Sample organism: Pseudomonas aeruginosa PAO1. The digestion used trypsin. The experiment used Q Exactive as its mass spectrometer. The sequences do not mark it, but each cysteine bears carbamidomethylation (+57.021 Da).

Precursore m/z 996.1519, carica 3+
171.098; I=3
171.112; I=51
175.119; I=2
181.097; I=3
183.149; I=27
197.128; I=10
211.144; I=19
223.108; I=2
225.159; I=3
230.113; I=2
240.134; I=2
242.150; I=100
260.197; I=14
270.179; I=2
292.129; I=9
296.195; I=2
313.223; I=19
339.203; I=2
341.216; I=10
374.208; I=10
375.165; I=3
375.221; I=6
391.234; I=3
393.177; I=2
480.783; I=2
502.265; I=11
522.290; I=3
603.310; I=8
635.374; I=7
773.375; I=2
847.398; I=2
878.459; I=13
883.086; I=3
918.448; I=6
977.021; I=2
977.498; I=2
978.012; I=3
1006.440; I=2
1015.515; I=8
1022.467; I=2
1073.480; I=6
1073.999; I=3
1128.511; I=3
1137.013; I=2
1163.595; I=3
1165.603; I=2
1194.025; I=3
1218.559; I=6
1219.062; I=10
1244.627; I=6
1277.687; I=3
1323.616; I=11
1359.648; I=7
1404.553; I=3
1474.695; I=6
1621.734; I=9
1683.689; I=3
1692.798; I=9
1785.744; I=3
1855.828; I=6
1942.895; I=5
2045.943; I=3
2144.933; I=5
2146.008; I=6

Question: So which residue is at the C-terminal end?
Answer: Lysine, symbol K.

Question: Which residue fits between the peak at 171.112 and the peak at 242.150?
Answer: For a gap of 71.038, the match is alanine (A), with residue mass 71.037.

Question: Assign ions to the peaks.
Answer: [(260.197, "y2 +LK"), (375.221, "y3 +D"), (522.290, "y4 +F"), (635.374, "y5 +L"), (878.459, "y8 +GAD"), (1015.515, "y9 +H"), (1244.627, "y11 +TQ"), (1359.648, "y12 +D"), (1474.695, "y13 +D"), (1621.734, "y14 +F"), (1692.798, "y15 +A"), (1855.828, "y16 +Y"), (1942.895, "y17 +S"), (1022.467, "y18^2 +T"), (1137.013, "y20^2 +QT"), (1218.559, "y21^2 +Y"), (1323.616, "y23^2 +PI"), (171.112, "b2 +AV"), (242.150, "b3 +A"), (341.216, "b4 +V"), (1128.511, "y20-17^2"), (313.223, "a4"), (183.149, "PI-28 internal"), (197.128, "VP internal"), (211.144, "PI internal"), (230.113, "QT internal"), (270.179, "VAV internal"), (292.129, "YQ internal"), (374.208, "PIY internal"), (375.165, "YQT-18 internal"), (393.177, "YQT internal"), (502.265, "PIYQ internal"), (603.310, "PIYQT internal"), (1219.062, "y21^2 isotope")]

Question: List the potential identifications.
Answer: AVAVPIYQTTSYAFDDTQHGADLFDLK
How sure: 99%

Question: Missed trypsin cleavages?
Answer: No.

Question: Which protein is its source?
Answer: Homocysteine synthase (metY, Q9HUE4), residues 20 to 46.